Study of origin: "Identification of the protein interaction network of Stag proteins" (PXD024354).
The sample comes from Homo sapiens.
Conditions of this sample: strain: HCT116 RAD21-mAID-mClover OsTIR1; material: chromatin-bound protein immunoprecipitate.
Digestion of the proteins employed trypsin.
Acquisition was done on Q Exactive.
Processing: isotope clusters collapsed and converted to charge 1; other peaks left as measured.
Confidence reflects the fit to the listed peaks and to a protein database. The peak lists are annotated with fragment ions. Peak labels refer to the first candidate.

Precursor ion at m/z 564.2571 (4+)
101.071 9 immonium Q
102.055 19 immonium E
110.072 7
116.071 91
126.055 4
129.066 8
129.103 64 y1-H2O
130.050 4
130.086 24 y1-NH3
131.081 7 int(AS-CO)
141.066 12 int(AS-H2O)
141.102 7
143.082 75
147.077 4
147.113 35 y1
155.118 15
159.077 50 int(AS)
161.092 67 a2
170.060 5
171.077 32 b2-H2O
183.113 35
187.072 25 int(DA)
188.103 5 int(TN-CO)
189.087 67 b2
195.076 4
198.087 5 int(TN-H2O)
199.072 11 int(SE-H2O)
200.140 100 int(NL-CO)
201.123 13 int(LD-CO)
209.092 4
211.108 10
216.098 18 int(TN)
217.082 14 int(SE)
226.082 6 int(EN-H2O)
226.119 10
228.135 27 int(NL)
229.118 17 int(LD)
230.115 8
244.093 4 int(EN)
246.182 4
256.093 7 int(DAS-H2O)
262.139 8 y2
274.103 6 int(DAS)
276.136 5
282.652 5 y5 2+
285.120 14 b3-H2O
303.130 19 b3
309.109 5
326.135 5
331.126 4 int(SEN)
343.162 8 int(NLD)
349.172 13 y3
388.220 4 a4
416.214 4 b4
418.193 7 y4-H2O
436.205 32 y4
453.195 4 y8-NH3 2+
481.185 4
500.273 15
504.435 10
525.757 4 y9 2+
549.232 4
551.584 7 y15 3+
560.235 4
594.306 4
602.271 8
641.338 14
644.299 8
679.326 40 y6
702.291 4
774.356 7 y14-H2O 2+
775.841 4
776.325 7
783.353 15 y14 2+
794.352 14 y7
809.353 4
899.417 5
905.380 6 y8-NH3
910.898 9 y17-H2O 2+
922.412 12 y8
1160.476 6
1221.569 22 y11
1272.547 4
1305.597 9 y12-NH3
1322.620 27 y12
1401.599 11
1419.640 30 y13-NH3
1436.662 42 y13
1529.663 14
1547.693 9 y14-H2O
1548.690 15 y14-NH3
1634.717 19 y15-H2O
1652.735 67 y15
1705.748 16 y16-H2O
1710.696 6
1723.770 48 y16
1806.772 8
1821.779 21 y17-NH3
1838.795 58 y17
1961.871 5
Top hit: STNLDASENTGNKQDDKSSDK
Posterior probability: 99%
PTMs: none | Mass error: +0.0 ppm | From protein: Protein ELYS (AHCTF1, Q8WYP5) | Protein positions: 1908-1928 | Precursor neutral mass: 2252.999 Da